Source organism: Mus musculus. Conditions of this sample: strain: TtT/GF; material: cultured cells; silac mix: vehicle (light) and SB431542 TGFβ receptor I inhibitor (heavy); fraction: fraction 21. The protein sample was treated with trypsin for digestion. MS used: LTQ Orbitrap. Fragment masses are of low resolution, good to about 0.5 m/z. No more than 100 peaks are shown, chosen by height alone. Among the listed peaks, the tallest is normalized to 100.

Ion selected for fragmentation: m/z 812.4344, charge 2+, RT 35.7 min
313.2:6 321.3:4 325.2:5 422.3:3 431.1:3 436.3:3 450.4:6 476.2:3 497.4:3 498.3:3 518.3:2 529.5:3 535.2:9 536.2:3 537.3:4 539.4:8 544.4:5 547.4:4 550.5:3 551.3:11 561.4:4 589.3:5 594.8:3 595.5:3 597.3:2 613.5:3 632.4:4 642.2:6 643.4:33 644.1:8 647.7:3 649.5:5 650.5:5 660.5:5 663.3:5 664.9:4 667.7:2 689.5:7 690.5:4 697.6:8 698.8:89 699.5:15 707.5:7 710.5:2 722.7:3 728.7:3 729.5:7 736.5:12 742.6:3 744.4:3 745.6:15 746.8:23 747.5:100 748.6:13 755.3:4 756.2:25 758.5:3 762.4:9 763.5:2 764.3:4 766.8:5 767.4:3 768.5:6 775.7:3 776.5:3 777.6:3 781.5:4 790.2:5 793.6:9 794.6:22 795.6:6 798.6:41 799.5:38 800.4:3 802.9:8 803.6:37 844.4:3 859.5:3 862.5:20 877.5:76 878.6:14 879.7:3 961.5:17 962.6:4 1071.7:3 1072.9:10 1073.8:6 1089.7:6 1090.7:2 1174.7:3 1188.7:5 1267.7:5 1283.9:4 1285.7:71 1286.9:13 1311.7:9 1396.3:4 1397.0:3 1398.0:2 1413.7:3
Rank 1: LPQPVQVDPVTHC[+57.0215]K[+6.0201]
Estimated confidence: high, 99%
Close rivals: none
Calculated monoisotopic mass: 1622.8546 Da
Precursor error: -0.2 ppm
Share of listed intensity explained: 52%
Residues the ladder does not order: none
Annotation: [(313.2, "y(2)+"), (450.4, "y(3)+"), (551.3, "y(4)+"), (650.5, "y(5)+"), (747.5, "y(6)+"), (862.5, "y(7)+"), (961.5, "y(8)+"), (1089.7, "y(9)+"), (1188.7, "y(10)+"), (1285.7, "y(11)+"), (643.4, "y(11)++"), (1413.7, "y(12)+"), (756.2, "y(13)++"), (436.3, "b(4)+"), (535.2, "b(5)+"), (762.4, "b(7)+"), (877.5, "b(8)+"), (1174.7, "b(11)+"), (1311.7, "b(12)+"), (736.5, "b(13)++"), (632.4, "y(5)-H2O+"), (729.5, "y(6)-H2O+"), (844.4, "y(7)-H2O+"), (1267.7, "y(11)-H2O+"), (321.3, "b(3)-H2O+"), (518.3, "b(5)-NH3+"), (859.5, "b(8)-H2O+"), (803.6, "p-H2O++"), (536.2, "b(5)+ iso1"), (748.6, "y(6)+ iso1"), (763.5, "b(7)+ iso1"), (878.6, "b(8)+ iso1"), (962.6, "y(8)+ iso1"), (1090.7, "y(9)+ iso1")]